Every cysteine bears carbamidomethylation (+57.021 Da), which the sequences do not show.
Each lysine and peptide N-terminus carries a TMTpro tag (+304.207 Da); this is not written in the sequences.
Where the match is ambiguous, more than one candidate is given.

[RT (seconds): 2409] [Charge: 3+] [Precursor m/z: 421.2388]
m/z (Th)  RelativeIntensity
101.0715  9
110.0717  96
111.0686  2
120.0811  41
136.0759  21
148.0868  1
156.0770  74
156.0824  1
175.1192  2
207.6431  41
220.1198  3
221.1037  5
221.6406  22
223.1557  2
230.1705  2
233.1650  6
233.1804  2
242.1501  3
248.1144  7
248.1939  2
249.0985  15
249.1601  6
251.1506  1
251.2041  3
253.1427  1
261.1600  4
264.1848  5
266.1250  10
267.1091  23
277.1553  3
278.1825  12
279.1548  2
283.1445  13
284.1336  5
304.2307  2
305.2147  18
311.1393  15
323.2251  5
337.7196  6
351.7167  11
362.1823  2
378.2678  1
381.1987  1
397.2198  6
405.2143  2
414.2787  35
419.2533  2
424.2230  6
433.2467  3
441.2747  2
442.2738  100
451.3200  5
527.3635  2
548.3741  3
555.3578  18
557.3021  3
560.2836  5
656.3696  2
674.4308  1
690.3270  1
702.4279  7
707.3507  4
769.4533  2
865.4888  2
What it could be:
1) HIFYLQH | 99%
Chemical formula: C55[13C]7H89N13[15N]2O13 | Precursor mass error: +0.5 ppm | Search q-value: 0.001 | Species: Homo sapiens | Measured neutral mass: 1260.695 Da | Cleavage: one end was not made by the enzyme
Peak assignments:
101.07 Imm-Q
110.07 Imm-H
120.08 Imm-F
136.08 Imm-Y
156.08 y1
221.64 b1++
233.17 internal IF-CO
242.15 internal LQ
249.16 internal YL-CO
261.16 internal IF
266.13 y2-H2O
267.11 y2-NH3
277.16 internal YL
278.18 b2++
283.14 internal FY-CO
284.13 y2
305.21 cleaved tag
311.14 internal FY
351.72 b3++
397.22 y3
405.21 internal YLQ
414.28 a1
424.22 internal IFY
433.25 b4++
442.27 b1
527.36 a2
555.36 b2
560.28 y4
674.43 a3
690.33 y5-NH3
702.43 b3
707.35 y5
865.49 b4

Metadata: Sample source (organism): Homo sapiens. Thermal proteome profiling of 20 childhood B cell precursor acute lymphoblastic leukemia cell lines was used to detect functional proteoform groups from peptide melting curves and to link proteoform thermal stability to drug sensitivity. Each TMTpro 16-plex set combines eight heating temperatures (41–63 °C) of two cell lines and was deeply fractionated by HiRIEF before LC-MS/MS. The protease used was trypsin. The fragmentation method was HCD, and the measurements were made on Q Exactive HF.